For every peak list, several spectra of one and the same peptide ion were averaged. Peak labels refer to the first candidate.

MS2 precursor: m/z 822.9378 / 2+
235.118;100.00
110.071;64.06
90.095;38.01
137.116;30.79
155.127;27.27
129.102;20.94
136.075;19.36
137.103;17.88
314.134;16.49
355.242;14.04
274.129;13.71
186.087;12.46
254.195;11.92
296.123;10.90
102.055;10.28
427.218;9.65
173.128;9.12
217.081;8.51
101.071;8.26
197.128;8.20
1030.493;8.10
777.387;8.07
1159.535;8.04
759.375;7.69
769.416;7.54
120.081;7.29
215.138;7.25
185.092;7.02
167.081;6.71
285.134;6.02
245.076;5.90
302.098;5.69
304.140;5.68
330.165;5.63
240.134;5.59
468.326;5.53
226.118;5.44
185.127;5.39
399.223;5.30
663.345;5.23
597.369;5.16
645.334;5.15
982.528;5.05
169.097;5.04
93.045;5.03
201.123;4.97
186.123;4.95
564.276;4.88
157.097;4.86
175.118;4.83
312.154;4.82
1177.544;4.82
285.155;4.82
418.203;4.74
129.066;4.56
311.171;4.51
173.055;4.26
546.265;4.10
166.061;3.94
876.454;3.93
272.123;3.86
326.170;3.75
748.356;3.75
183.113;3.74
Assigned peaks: y1 +K[Label:13C(6)15N(2)] = 155.127 | y2 +V = 254.195 | y3 +T = 355.242 | y4 +I = 468.326 | y5 +E = 597.369 | y7 +GD = 769.416 | y9 +NV = 982.528 | b2 +HP = 235.118 | b5 +SEI = 564.276 | b6 +V = 663.345 | b7 +N = 777.387 | b8 +V = 876.454 | b11 +GDE = 1177.544 | y1-H2O = 137.116 | b3-H2O = 304.140 | b5-H2O = 546.265 | b6-H2O = 645.334 | b7-H2O = 759.375 | b10-H2O = 1030.493 | b11-H2O = 1159.535 | internal-VG-CO = 129.102 | internal-VG = 157.097 | internal-PS-H2O = 167.081 | internal-GD = 173.055 | internal-TV-CO = 173.128 | internal-TV-H2O = 183.113 | internal-PS = 185.092 | internal-IT-H2O = 197.128 | internal-TV = 201.123 | internal-IT = 215.138 | internal-SE = 217.081 | internal-DE = 245.076 | internal-VGD = 272.123 | internal-PSE-H2O = 296.123 | internal-GDE = 302.098 | internal-SEI-H2O = 312.154 | internal-PSE = 314.134 | internal-SEI = 330.165 | internal-PSEI = 427.218 | imm(E) = 102.055 | imm(H) = 110.071
Proposed peptide: HPSEIVNVGDEITVK[Label:13C(6)15N(2)] (very high, 99%)
PTMs: a heavy SILAC label on K15 | Monoisotopic mass: 1643.8610 Da | Matched intensity: 72% | Protein: Small ribosomal subunit protein bS1 (rpsA, P0AG67) | Position in protein: 230-244 | Order not fixed by the main ion series: H1-P2, S3-I5, G9-D10

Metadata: Species: Escherichia coli. Method used for fragmentation: HCD.